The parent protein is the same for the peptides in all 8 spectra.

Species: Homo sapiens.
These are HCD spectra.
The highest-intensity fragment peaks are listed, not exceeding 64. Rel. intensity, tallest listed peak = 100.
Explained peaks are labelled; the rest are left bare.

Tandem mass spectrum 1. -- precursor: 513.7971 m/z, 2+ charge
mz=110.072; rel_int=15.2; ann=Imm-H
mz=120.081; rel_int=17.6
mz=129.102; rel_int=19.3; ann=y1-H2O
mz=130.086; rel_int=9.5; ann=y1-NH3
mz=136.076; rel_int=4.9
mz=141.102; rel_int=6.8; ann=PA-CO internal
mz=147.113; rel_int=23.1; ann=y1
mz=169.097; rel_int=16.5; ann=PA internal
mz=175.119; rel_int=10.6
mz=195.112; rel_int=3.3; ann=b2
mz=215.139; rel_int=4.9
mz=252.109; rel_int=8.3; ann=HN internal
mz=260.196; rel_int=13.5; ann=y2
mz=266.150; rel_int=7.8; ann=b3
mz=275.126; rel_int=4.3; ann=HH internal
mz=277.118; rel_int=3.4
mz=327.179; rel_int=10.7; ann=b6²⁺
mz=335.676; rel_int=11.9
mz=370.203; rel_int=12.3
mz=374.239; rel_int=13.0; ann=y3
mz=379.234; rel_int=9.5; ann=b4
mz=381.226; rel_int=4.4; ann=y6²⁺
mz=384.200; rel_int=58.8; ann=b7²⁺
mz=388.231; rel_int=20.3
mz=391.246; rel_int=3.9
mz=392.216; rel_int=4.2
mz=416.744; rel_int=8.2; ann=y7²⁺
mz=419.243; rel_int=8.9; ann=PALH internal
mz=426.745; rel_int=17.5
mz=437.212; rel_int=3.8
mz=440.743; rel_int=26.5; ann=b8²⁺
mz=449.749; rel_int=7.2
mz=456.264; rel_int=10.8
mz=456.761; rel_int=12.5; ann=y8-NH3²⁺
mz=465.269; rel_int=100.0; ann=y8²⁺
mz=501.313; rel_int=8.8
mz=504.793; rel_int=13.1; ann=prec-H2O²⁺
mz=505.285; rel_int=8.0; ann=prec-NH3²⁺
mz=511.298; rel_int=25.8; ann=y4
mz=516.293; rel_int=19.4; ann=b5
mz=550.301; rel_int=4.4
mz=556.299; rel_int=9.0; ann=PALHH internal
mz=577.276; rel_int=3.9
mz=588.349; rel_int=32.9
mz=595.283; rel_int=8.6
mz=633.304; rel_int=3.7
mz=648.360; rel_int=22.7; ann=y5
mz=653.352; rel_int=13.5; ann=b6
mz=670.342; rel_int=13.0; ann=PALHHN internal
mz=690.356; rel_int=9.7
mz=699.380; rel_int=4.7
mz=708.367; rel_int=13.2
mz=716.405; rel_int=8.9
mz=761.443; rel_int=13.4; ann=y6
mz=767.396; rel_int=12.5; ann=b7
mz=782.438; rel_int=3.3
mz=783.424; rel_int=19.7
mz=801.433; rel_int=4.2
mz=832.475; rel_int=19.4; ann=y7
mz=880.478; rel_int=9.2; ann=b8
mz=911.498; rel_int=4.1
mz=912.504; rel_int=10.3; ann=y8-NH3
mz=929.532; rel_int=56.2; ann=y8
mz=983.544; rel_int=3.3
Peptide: PPALHHNLK, probability 99%

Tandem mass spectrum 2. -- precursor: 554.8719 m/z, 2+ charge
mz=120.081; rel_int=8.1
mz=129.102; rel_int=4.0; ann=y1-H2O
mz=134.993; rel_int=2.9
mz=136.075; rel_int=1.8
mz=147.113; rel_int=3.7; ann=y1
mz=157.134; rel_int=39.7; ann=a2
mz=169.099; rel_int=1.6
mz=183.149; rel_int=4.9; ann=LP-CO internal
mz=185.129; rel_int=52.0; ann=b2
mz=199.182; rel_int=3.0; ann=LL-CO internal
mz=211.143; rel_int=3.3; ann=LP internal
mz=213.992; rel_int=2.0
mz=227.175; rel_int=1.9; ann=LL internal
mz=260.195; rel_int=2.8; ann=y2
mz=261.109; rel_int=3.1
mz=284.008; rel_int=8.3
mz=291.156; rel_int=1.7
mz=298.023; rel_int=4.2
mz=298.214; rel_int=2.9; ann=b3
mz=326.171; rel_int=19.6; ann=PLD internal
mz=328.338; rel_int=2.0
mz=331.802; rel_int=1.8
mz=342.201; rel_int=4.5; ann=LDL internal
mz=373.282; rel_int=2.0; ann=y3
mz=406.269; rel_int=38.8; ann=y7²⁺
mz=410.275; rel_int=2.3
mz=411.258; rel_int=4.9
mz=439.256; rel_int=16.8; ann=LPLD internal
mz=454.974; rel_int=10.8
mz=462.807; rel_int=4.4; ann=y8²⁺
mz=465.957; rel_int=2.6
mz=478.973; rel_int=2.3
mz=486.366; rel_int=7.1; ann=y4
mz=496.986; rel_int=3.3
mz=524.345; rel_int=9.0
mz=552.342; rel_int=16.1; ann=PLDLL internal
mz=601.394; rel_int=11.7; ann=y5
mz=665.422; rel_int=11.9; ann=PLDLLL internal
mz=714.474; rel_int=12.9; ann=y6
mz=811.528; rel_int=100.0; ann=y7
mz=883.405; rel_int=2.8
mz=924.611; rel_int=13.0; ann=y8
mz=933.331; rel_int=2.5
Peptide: ALLPLDLLLK, probability 99%

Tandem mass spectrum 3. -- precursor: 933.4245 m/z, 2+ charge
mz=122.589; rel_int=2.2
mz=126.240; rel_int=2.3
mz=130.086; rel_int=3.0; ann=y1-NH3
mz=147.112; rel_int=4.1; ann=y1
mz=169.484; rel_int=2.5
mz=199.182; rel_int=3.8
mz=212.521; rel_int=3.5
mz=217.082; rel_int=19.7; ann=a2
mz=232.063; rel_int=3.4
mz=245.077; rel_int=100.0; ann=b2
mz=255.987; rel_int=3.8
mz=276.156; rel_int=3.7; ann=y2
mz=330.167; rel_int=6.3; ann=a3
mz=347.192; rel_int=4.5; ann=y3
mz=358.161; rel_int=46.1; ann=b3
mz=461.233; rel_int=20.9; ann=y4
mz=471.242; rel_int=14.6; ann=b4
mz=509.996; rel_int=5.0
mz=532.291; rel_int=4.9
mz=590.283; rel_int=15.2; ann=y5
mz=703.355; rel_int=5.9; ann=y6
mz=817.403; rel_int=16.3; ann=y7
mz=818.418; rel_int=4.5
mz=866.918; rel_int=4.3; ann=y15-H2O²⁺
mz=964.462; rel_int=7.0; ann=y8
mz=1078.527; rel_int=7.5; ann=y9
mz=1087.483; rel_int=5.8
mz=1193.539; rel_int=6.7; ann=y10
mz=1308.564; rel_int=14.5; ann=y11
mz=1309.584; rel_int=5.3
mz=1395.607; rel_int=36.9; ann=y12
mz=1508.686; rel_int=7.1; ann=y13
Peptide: DEILSDDNFNLENAEK, probability 99%

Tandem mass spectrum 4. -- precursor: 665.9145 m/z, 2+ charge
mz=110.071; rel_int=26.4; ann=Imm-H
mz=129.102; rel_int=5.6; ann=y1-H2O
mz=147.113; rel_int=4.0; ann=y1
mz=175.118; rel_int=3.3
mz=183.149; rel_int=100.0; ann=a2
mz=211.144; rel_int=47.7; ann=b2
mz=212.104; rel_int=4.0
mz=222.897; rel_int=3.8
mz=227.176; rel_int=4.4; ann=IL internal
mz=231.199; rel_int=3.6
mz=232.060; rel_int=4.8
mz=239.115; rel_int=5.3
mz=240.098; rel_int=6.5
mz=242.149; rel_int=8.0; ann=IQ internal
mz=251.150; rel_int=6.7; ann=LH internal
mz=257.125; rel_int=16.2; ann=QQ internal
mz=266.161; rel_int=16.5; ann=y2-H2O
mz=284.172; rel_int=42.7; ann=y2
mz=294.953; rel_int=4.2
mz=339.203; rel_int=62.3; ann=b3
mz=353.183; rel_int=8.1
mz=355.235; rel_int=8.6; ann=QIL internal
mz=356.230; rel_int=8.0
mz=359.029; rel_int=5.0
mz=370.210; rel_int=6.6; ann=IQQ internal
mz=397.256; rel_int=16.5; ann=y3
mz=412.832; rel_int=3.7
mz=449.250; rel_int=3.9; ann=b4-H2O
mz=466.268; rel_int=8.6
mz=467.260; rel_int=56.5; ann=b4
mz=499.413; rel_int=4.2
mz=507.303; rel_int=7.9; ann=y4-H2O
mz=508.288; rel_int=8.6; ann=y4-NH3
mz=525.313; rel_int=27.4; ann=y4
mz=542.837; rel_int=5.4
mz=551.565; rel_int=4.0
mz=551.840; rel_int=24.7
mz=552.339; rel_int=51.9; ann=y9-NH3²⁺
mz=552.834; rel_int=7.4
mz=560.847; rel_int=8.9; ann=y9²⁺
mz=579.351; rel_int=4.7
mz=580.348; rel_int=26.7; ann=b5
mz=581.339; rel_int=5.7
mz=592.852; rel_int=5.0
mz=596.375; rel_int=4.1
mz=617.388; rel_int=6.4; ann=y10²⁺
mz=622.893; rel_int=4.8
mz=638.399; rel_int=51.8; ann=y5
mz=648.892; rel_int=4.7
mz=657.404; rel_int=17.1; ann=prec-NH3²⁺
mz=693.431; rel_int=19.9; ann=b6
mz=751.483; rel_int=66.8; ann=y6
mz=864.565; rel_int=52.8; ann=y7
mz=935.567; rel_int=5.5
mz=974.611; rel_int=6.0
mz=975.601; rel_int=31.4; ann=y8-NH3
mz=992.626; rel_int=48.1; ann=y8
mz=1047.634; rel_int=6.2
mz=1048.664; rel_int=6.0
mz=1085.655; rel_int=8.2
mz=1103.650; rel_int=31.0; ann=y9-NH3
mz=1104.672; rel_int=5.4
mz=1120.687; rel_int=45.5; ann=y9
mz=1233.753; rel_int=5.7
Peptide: PIQQILIQLHK, probability 99%

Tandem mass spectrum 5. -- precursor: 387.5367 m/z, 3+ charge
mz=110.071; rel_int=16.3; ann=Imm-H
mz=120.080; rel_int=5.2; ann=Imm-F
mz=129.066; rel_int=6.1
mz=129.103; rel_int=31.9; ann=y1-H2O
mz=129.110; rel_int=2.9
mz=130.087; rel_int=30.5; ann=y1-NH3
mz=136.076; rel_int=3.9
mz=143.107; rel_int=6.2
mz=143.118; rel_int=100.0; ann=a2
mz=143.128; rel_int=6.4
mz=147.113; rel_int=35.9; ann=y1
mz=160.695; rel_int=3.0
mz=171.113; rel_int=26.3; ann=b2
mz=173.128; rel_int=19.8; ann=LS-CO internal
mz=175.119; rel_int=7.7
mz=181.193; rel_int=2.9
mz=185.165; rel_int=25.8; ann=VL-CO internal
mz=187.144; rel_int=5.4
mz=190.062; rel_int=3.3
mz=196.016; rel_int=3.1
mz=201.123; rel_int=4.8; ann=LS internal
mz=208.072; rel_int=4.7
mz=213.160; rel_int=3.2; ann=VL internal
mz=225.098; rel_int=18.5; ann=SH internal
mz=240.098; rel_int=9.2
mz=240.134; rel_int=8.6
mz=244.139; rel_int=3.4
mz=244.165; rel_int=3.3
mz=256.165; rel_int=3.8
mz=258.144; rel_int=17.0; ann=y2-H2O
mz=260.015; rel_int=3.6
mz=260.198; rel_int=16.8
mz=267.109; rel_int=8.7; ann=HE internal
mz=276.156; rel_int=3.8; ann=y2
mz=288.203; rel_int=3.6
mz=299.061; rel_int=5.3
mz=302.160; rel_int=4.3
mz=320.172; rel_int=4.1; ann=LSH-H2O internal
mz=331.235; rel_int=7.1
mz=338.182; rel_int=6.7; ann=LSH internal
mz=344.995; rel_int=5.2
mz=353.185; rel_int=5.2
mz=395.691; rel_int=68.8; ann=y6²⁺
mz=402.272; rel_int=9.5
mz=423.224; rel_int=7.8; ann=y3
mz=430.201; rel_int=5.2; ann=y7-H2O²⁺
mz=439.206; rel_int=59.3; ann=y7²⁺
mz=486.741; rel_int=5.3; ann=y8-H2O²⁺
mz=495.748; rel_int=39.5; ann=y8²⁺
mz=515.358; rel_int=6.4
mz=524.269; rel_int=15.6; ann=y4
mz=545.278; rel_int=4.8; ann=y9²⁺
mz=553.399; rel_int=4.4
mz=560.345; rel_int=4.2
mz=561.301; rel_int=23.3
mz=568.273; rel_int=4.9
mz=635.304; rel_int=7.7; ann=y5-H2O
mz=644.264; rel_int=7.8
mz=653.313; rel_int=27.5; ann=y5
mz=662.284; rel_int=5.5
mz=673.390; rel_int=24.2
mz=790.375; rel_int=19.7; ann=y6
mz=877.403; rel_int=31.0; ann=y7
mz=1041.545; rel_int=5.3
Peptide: AVLSHETFEK, probability 99%

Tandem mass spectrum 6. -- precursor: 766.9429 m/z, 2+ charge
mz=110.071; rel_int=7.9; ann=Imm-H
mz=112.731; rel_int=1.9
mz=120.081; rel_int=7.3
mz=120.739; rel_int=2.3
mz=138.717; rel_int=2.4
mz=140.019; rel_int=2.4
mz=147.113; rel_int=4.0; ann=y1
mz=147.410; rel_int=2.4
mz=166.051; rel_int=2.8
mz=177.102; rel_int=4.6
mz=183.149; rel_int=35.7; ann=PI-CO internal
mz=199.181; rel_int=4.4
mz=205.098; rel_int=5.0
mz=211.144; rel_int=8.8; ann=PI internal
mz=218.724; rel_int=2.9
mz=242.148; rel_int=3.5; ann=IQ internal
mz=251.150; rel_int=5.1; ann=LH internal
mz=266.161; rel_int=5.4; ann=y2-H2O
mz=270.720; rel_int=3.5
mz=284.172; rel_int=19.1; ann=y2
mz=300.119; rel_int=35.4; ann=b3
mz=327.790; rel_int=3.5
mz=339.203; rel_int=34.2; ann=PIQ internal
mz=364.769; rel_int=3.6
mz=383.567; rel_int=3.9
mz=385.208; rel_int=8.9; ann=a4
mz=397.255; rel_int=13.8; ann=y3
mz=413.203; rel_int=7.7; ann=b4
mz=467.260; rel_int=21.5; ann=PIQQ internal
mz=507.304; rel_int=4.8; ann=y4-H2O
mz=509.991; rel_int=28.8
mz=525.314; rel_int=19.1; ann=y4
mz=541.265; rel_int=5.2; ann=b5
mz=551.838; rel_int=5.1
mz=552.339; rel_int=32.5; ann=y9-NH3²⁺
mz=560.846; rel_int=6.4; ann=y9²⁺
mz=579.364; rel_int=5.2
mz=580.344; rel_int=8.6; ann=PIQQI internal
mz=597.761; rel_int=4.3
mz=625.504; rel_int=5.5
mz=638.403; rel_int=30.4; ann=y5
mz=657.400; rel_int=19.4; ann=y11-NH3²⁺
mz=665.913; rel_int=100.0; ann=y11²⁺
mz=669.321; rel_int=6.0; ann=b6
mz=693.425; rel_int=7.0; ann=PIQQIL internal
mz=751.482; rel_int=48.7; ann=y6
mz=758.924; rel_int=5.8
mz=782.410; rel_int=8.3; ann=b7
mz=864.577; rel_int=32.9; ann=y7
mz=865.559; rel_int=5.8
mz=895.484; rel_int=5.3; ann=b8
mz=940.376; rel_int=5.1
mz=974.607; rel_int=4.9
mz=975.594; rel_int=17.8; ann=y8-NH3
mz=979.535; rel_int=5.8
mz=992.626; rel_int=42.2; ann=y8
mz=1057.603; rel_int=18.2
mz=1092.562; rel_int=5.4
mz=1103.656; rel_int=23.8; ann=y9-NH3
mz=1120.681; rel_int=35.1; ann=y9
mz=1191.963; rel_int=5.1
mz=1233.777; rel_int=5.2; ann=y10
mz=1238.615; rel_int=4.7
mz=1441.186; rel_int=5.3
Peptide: SDPIQQILIQLHK, probability 99%

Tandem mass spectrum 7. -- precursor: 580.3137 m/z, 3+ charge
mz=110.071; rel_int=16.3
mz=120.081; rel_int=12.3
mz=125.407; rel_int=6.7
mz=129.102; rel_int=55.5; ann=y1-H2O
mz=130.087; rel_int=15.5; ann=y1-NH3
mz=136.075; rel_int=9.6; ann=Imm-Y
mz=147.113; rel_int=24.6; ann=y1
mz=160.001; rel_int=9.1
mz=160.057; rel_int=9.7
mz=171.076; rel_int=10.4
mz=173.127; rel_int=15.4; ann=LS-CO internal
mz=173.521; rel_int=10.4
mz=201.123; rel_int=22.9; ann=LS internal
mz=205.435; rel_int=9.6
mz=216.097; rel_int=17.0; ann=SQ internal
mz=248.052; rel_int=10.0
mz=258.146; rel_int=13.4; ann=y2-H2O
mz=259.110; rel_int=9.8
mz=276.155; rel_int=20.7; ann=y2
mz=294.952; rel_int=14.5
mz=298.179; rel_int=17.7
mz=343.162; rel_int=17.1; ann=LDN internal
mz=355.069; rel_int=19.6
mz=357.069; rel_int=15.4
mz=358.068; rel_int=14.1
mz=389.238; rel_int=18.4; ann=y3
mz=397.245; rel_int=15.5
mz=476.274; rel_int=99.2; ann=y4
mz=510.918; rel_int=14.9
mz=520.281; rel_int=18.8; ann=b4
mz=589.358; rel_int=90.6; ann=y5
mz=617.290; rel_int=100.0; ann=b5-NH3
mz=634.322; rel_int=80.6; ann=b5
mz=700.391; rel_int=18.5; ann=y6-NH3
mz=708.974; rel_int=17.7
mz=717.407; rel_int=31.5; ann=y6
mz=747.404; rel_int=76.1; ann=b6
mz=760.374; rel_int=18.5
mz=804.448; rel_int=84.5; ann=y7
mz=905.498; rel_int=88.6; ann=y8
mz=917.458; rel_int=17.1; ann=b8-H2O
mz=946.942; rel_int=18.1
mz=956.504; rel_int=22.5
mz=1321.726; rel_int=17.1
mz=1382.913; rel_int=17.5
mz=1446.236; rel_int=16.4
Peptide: KYLDNLSTSQLSLEK, probability 99%

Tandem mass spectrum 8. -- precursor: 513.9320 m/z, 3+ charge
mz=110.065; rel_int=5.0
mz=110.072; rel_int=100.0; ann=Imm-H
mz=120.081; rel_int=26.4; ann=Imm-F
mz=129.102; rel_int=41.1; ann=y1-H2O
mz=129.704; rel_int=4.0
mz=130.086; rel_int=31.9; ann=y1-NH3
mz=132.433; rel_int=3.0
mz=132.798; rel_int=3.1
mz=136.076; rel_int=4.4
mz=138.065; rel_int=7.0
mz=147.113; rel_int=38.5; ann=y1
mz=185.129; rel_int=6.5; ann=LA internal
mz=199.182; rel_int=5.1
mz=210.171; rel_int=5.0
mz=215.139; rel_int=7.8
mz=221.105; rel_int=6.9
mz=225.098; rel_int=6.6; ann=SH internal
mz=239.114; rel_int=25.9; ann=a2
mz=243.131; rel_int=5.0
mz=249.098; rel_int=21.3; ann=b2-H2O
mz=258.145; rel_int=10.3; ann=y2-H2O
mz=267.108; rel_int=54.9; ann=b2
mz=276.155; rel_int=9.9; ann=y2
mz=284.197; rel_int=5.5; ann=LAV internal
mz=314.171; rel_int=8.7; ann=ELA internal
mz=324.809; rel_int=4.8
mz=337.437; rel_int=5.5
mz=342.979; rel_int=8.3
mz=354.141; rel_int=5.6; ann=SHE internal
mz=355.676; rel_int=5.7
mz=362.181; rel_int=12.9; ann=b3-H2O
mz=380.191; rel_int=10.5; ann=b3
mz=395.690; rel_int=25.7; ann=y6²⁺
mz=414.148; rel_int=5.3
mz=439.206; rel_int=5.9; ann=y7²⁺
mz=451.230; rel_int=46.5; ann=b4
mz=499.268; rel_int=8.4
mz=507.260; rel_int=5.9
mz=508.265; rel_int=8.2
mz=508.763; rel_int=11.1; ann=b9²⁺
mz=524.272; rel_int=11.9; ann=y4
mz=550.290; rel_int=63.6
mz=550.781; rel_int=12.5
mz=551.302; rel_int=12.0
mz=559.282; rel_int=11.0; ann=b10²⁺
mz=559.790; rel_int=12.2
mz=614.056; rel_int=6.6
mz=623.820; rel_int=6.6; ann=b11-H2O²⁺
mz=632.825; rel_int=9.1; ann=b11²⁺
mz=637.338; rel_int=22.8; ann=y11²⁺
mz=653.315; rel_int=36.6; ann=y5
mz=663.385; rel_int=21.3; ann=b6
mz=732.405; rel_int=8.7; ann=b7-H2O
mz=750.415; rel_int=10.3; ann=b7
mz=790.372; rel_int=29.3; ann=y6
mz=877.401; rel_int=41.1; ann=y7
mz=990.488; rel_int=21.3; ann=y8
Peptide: HELAVLSHETFEK, probability 99%

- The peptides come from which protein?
  Serine/threonine-protein kinase Nek10 (NEK10, Q6ZWH5).

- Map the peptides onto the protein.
  KYLDNLSTSQLSLEK (789-803), HELAVLSHETFEK (828-840), AVLSHETFEK (831-840), DEILSDDNFNLENAEK (881-896), ALLPLDLLLK (957-966), SDPIQQILIQLHK (1029-1041), PIQQILIQLHK (1031-1041), PPALHHNLK (1049-1057).

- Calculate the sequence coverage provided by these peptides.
  Covered residues: 76/1172 (6%).